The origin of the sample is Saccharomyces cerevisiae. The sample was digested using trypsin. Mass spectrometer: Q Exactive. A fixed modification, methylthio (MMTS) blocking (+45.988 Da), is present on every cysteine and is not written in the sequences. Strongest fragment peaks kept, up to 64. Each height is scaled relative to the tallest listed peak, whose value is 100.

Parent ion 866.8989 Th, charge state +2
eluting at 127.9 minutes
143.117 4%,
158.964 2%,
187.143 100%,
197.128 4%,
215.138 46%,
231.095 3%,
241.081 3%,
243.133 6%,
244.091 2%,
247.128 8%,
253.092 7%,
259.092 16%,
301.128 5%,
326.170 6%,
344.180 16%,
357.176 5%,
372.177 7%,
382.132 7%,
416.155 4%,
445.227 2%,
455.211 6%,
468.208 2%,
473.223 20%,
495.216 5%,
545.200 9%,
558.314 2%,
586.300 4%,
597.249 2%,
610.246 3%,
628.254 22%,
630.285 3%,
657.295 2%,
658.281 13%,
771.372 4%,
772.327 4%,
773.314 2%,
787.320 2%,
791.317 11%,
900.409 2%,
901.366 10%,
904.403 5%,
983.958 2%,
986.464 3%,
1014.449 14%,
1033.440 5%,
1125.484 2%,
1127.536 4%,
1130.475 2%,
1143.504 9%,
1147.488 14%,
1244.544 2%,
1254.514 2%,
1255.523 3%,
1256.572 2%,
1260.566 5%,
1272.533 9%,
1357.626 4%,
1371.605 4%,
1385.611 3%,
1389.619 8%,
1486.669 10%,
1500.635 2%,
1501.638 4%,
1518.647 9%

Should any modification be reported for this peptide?
No, none to report.

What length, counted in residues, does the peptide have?
14 amino acid residues.

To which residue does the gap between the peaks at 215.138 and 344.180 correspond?
The separation is 129.042, consistent with glutamate (E) at residue mass 129.043.

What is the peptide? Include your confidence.
- TLEEINELYHDEID	99%

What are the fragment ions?
187.143 = a2; 215.138 = b2; 628.254 = y5; 473.223 = b4; 344.180 = b3; 259.092 = EE internal; 1147.488 = y9; 791.317 = y6; 1486.669 = b12; 545.200 = YHDE internal; 1518.647 = y12; 247.128 = y2; 1389.619 = y11; 253.092 = HD internal; 382.132 = HDE internal; 372.177 = LEE internal; 326.170 = b3-H2O; 455.211 = b4-H2O; 243.133 = LE internal; 357.176 = EIN internal; 904.403 = y7; 1260.566 = y10; 301.128 = YH internal; 495.216 = HDEI internal; 1033.440 = y8; 1357.626 = b11; 1501.638 = y12-NH3; 416.155 = YHD internal; 1371.605 = y11-H2O; 197.128 = b2-H2O; 586.300 = b5; 241.081 = EE-H2O internal; 610.246 = y5-H2O; 231.095 = EE-CO internal; 558.314 = a5; 773.314 = y6-H2O; 1500.635 = y12-H2O; 244.091 = NE internal; 445.227 = a4

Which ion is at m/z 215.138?
mz=215.138; ion=b2; description=the first 2 residues (TL), charge 1+

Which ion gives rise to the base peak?
m/z 187.143 is identified as a2, representing the first 2 residues (TL), charge 1+, minus CO.